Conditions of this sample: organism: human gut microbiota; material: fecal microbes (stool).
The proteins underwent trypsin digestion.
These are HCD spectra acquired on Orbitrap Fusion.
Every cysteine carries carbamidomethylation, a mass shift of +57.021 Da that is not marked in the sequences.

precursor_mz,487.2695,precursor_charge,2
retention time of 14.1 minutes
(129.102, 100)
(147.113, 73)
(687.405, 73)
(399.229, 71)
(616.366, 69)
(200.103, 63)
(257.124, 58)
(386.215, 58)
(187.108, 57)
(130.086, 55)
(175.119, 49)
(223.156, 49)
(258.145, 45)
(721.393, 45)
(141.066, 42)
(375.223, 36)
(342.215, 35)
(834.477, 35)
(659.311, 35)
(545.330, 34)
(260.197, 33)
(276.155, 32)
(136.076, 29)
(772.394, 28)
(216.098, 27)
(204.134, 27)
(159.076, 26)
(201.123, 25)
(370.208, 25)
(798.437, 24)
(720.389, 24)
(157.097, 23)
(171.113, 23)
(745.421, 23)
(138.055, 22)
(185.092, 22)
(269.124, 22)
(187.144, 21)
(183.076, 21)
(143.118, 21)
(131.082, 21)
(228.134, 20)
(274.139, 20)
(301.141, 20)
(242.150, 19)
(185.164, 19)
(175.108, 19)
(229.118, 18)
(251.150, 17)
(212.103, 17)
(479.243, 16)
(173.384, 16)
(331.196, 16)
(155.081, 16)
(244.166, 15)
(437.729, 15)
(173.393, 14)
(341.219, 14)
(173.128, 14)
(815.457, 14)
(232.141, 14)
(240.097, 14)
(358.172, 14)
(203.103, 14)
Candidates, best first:
#1 GTQAAGIVEK: 99%
Modifications: none
Calculated mass: 972.5240 Da
Matched intensity: 43%
Bond coverage: 7 of 9
Order taken from the database: G1-T2, G6-I7
Labelled peaks: 129.102 is y1-H2O, 130.086 is y1-NH3, 131.082 is a2, 141.066 is b2-H2O, 147.113 is y1, 159.076 is b2, 200.103 is internal AAG, 242.150 is internal AGI, 258.145 is y2-H2O, 269.124 is b3-H2O, 276.155 is y2, 341.219 is internal AGIV, 358.172 is b4, 375.223 is y3, 399.229 is y8-H2O++, 545.330 is y5, 616.366 is y6, 687.405 is y7, 798.437 is y8-NH3, 815.457 is y8